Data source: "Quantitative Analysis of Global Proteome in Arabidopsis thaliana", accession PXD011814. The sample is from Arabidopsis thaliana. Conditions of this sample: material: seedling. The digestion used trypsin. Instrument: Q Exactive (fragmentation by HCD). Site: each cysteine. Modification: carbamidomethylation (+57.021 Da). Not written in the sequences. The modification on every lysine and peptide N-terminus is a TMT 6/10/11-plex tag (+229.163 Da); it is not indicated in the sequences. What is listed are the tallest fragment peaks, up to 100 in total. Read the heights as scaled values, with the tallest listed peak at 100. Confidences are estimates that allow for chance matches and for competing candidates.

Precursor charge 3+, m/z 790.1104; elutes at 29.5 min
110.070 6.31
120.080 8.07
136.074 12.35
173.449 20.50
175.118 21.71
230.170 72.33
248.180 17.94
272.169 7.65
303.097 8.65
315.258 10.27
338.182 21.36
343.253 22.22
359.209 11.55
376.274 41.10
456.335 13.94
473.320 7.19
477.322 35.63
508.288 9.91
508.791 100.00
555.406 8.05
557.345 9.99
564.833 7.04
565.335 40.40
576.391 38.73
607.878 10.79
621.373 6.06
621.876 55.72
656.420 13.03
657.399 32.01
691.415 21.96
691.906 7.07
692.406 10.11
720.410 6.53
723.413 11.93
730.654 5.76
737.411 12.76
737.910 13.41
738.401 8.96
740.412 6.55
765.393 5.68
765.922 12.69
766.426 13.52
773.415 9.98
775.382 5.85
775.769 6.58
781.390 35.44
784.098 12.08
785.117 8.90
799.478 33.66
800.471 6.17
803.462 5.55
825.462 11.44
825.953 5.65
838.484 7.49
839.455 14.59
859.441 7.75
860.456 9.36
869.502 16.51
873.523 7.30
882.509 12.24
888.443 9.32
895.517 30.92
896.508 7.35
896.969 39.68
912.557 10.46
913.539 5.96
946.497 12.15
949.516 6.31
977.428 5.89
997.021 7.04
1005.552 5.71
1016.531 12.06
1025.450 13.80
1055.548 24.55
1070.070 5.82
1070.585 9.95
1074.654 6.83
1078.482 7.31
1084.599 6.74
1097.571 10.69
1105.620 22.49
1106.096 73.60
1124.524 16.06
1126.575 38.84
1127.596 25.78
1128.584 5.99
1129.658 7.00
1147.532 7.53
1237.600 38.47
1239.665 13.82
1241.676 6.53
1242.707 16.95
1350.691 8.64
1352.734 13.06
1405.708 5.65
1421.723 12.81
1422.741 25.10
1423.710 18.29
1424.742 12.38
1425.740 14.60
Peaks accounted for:
376.27 y1+
477.32 y2+
576.39 y3+
691.42 y4+
838.48 y5+
895.52 y6+
1055.55 y7+
1126.58 y8+
1239.67 y9+
1352.73 y10+
1005.55 y14++
359.21 b1+
508.79 b5++
1129.66 b6+
565.34 b6++
621.88 b7++
657.40 b8++
737.41 b9++
765.92 b10++
839.46 b11++
896.97 b12++
946.50 b13++
997.02 b14++
888.44 b12-NH3++
784.10 parent-H2O+++
120.08 F immonium
230.17 cleaved tag
737.91 b9++ isotope
766.43 b10++ isotope
Leading candidate: ENAKDIIACGFDVTK
Conf.: 0.99
PTMs: only the fixed ones | Molecular formula: C96[13C]12H177N22[15N]3O31S | Calculated mass: 2367.3077 Da | Precursor mass error: +0.7 ppm | Share of listed intensity explained: 45% | Backbone bonds with an ion: 11 of 14 | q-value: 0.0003 | Measured neutral mass: 2367.309 Da | Residues the ladder does not order: N2-D5